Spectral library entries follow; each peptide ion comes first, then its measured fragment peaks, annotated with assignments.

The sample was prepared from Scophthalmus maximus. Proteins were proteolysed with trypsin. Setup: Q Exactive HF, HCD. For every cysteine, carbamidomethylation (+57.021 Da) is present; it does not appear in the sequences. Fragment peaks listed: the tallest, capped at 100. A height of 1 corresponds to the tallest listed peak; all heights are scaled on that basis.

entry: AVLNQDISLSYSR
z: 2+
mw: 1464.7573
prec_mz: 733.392
MZ: [110.071, 120.081, 129.102, 130.086, 132.077, 136.076, 143.118, 147.113, 171.113, 173.129, 175.119, 183.113, 184.072, 185.164, 200.139, 201.124, 202.081, 211.108, 215.138, 217.136, 226.083, 228.135, 230.078, 231.099, 239.174, 243.108, 262.151, 282.182, 284.197, 302.169, 312.155, 341.109, 353.219, 356.193, 358.133, 359.119, 361.217, 374.118, 383.230, 398.241, 401.240, 413.205, 425.212, 431.215, 454.193, 471.222, 509.270, 512.246, 525.763, 526.282, 534.768, 574.273, 574.769, 583.763, 591.789, 603.189, 607.281, 624.301, 625.329, 641.319, 648.328, 712.362, 723.856, 724.365, 724.869, 736.329, 737.369, 748.400, 749.401, 775.409, 823.361, 825.448, 861.475, 862.480, 869.390, 936.446, 940.473, 976.511, 977.515, 1048.480, 1051.507, 1052.497, 1065.484, 1068.534, 1104.547, 1106.554, 1148.528, 1165.544, 1166.535, 1168.531, 1176.522, 1182.574, 1193.548, 1222.545, 1235.588, 1265.605, 1278.640, 1279.624, 1295.657, 1306.629]
abundance: [0.148, 0.074, 0.098, 0.050, 0.049, 0.083, 0.522, 0.070, 0.666, 0.173, 0.225, 0.191, 0.041, 0.040, 0.073, 0.244, 0.046, 0.044, 0.039, 0.116, 0.050, 0.214, 0.203, 0.048, 0.052, 0.132, 0.116, 0.150, 0.161, 0.042, 0.041, 0.066, 0.041, 0.077, 0.115, 0.086, 0.065, 0.043, 0.045, 0.068, 0.046, 0.055, 0.136, 0.046, 0.069, 0.156, 0.046, 0.389, 0.065, 0.092, 0.065, 0.063, 0.076, 0.063, 0.042, 0.072, 0.133, 0.076, 0.267, 0.071, 0.063, 1.000, 0.065, 0.069, 0.082, 0.116, 0.040, 0.418, 0.587, 0.041, 0.609, 0.572, 0.042, 0.089, 0.039, 0.399, 0.885, 0.081, 0.156, 0.040, 0.101, 0.061, 0.288, 0.640, 0.042, 0.119, 0.046, 0.130, 0.495, 0.050, 0.043, 0.750, 0.062, 0.104, 0.094, 0.179, 0.071, 0.042, 0.276, 0.081]
ion: [null, null, null, null, null, "imm(Y)", "a2", null, "b2", null, "y1", null, null, null, "int(LN-CO)", null, null, null, null, null, null, "int(LN)", null, null, null, "int(NQ)", "y2", null, "b3", null, null, null, null, "int(LNQ)", "int(NQD)", null, null, null, null, "b4", null, null, "y3", null, null, "int(LNQD)", "b5-NH3", "y4", "y9-H2O^2", null, "y9^2", null, null, null, "y10^2", null, null, "b6-NH3", "y5", "b6", "y11^2", "y6", null, null, "p-NH3^2", null, null, null, null, null, null, "y7", null, null, null, null, "y8", null, null, null, "y9-NH3", null, null, "y9", null, null, null, "y10-NH3", null, null, null, "y10", null, null, null, null, "y11-NH3", null, "y11", null]
Confidence: 90%

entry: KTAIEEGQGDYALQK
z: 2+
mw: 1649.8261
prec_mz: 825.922
MZ: [110.071, 129.102, 132.597, 136.076, 147.113, 173.092, 230.151, 257.160, 258.145, 275.173, 386.274, 388.257, 414.273, 459.292, 543.319, 565.273, 596.772, 622.360, 628.334, 632.296, 670.714, 672.356, 753.354, 759.398, 761.398, 762.367, 794.403, 808.394, 816.369, 816.918, 817.408, 979.480, 1029.496, 1030.485, 1091.521, 1108.532, 1192.552, 1237.574, 1246.557, 1263.596, 1350.660, 1376.682, 1421.710, 1504.716, 1522.753, 1523.751]
abundance: [0.145, 1.000, 0.094, 0.146, 0.322, 0.104, 0.198, 0.188, 0.364, 0.419, 0.115, 0.308, 0.203, 0.210, 0.155, 0.116, 0.128, 0.418, 0.101, 0.192, 0.128, 0.259, 0.118, 0.109, 0.271, 0.129, 0.208, 0.334, 0.189, 0.460, 0.558, 0.651, 0.353, 0.174, 0.115, 0.485, 0.129, 0.806, 0.135, 0.535, 0.319, 0.401, 0.342, 0.115, 0.198, 0.212]
ion: [null, "y1-H2O", null, "imm(Y)", "y1", "int(TA)", "b2", "y2-H2O", "y2-NH3", "y2", null, "y3", "b4", "y4", "b5", null, "b11^2", "y5", null, "b12^2", null, "b6", "y14-NH3^2", null, null, null, "y7", null, null, "p-H2O^2", "p-NH3^2", "y9", "b10", null, "y10-NH3", "y10", "b11", "y11", "b12-NH3", "b12", "y12", "b13", "y13", "b14", "y14", "y14 iso1"]
Confidence: 99%

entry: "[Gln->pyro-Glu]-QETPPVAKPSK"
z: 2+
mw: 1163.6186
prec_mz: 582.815
MZ: [110.071, 120.081, 129.102, 130.086, 136.076, 147.113, 158.093, 169.097, 169.134, 171.113, 173.129, 175.119, 181.097, 186.089, 187.108, 197.129, 199.109, 200.138, 201.123, 213.088, 215.103, 225.099, 229.117, 232.141, 234.145, 241.083, 246.182, 266.187, 268.165, 294.182, 296.124, 313.187, 314.135, 324.122, 330.126, 331.198, 342.129, 348.209, 354.725, 363.729, 365.218, 383.228, 393.179, 395.157, 396.259, 403.251, 411.187, 412.200, 412.255, 412.828, 421.172, 439.181, 440.192, 459.293, 462.778, 474.294, 493.314, 508.235, 512.320, 530.330, 536.237, 542.279, 550.776, 551.277, 560.805, 565.268, 566.294, 573.817, 574.805, 575.290, 589.304, 604.281, 607.313, 629.397, 635.301, 636.313, 677.397, 688.317, 689.387, 690.380, 695.408, 706.341, 708.444, 726.451, 735.318, 751.351, 823.503, 836.419, 865.414, 887.452, 924.540, 937.440, 951.431, 964.477, 1002.487, 1018.507, 1027.485, 1036.534, 1066.470, 1068.487]
abundance: [0.072, 0.019, 0.114, 0.053, 0.026, 0.100, 0.014, 0.019, 0.014, 0.042, 0.012, 0.032, 0.012, 0.011, 0.032, 0.018, 0.028, 0.036, 0.031, 0.020, 0.032, 0.019, 0.014, 0.014, 0.032, 0.038, 0.023, 0.103, 0.020, 0.039, 0.017, 0.024, 0.018, 0.029, 0.014, 0.228, 0.068, 0.020, 0.024, 0.124, 0.020, 0.015, 0.030, 0.026, 0.052, 0.154, 0.018, 0.016, 1.000, 0.013, 0.031, 0.049, 0.022, 0.078, 0.048, 0.012, 0.080, 0.011, 0.011, 0.157, 0.014, 0.013, 0.018, 0.035, 0.026, 0.013, 0.013, 0.076, 0.022, 0.011, 0.018, 0.017, 0.031, 0.059, 0.033, 0.011, 0.015, 0.011, 0.045, 0.012, 0.028, 0.027, 0.028, 0.483, 0.014, 0.013, 0.250, 0.020, 0.012, 0.033, 0.014, 0.022, 0.046, 0.018, 0.028, 0.011, 0.015, 0.013, 0.063, 0.011]
ion: [null, null, "y1-H2O", "y1-NH3", null, "y1", null, null, "int(PV-CO)", "int(VA)", null, null, "int(TP-H2O)", null, null, "int(PV)", "int(TP)", "int(AK)", null, "a2", null, null, null, null, "y2", "b2", null, null, "int(PVA)", "int(PPV)", null, "y3-H2O", "a3", "b3-H2O", null, "y3", "b3", null, "y7-H2O^2", "y7^2", "int(PPVA)", null, null, null, "int(PVAK)", "y8-H2O^2", "a4", null, "y8^2", null, "b4-H2O", "b4", null, "y4", "y9^2", null, "int(PPVAK)", null, "y5-H2O", "y5", "b5", null, null, null, null, null, null, "p-H2O^2", null, null, null, null, "a6", "y6", "b6", null, null, null, null, null, null, "b7", "y7-H2O", "y7", null, null, "y8", null, null, null, null, null, null, null, null, null, null, null, null, null]
Confidence: 99%